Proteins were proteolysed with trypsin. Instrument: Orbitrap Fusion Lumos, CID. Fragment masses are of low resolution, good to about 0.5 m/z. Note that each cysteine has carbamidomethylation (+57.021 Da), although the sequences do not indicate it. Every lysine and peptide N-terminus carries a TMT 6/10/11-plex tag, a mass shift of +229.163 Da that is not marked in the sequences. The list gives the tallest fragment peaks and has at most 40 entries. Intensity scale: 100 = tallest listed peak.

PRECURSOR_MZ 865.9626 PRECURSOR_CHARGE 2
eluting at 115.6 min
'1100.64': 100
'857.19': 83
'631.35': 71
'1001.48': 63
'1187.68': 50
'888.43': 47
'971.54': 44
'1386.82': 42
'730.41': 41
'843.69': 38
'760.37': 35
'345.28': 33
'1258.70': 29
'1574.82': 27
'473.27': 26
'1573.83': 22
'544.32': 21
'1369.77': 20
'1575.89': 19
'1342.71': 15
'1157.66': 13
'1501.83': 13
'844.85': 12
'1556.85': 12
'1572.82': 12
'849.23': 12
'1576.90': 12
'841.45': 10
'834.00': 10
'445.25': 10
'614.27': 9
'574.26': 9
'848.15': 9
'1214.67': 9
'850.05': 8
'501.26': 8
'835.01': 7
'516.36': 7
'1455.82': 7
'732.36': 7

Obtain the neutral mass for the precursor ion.
The value is 1729.911 Da, the product of (m/z − 1.00728) and 2.

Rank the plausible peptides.
- DQASEQLVGGQLTR, secure

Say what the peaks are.
b1+ 345.28
a2+ 445.25
b2+ 473.27
b7++ 501.26
a3+ 516.36
b3+ 544.32
y5+ 574.26
b4-NH3+ or y6-NH3+ 614.27
y6+ or b4+ 631.35
y7+ 730.41
a5+ 732.36
b5+ 760.37
y8+ 843.69
y8+ isotope 844.85
parent-H2O++ 857.19
b6+ 888.43
y9+ 971.54
b7+ 1001.48
y10+ 1100.64
b9+ 1157.66
y11+ 1187.68
b10+ 1214.67
y12+ 1258.70
b11+ 1342.71
y13-NH3+ 1369.77
y13+ 1386.82
b12+ 1455.82
b13+ 1556.85

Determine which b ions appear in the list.
b1, b2, b3, b5, b6, b7, b9, b10, b11, b12 and b13.